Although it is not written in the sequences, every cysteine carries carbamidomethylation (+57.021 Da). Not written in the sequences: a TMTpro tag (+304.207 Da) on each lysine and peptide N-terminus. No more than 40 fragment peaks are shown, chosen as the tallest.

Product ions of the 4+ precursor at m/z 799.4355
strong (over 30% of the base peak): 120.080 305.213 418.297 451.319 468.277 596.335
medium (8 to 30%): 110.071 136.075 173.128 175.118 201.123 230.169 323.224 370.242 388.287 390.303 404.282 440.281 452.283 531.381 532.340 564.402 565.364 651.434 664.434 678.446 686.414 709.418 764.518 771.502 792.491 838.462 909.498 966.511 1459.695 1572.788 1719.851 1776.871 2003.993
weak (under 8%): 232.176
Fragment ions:
| m/z | ion |
|---|---|
| 120.08 | imm F |
| 136.08 | imm Y |
| 173.13 | int LS-CO |
| 201.12 | int LS |
| 305.21 | whole tag |
| 440.28 | a1 |
| 451.32 | y1 |
| 468.28 | b1 |
| 564.40 | y2 |
| 596.34 | b2 |
| 651.43 | y3 |
| 709.42 | b3 |
| 764.52 | y4 |
| 838.46 | b4 |
| 909.50 | b5 |
| 966.51 | b6 |
| 1459.70 | b10 |
| 1572.79 | b11 |
| 1719.85 | b12 |
| 1776.87 | b13 |
| 2003.99 | b15 |
Proposed peptide: YQIEAGNELDLFGLNPSSGVLSLK plus a sodium ion in place of a proton (+21.982 Da), site not determined [90%]
Protein match: FAT atypical cadherin 1 (Fat1, A0A1L1SQU7)
Location: 605-628

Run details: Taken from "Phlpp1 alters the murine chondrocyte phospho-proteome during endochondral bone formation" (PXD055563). This one is from Mus musculus. Conditions of this sample: material: chondrocytes; extract: total protein (unenriched); fraction: 11. Proteolysis was carried out with trypsin. The peptides were measured on Orbitrap Fusion Lumos.